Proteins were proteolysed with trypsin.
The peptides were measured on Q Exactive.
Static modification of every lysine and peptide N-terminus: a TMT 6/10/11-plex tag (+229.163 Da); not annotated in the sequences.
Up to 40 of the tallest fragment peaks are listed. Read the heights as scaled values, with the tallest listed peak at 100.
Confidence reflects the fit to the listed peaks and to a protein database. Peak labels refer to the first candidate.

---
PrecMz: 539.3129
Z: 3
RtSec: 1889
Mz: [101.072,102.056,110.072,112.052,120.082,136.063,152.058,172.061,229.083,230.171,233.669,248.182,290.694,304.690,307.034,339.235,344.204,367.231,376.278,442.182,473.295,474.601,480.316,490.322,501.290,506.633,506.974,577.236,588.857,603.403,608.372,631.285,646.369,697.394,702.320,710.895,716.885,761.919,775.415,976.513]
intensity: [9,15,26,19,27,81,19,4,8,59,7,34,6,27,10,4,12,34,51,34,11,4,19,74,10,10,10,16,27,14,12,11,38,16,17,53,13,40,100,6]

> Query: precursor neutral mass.
With 1.00728 as the proton mass, (m/z − 1.00728) × 3 = 1614.917 Da.

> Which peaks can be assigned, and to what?
y1 (376.278) | b1 (367.231) | b2 (480.316) | b3 (608.372) | b3^2+ (304.690) | a1 (339.235) | imm Q (101.072) | imm E (102.056) | imm H (110.072) | imm F (120.082) | intact tag (230.171)

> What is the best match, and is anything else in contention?
HLQEEVFQK (confidence 0.85)

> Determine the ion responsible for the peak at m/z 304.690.
The signal at m/z 304.690 is annotated b3^2+: the first 3 residues (HLQ), charge 2+.

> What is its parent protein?
Gasdermin-C (GSDMC, Q9BYG8), residues 318 to 326.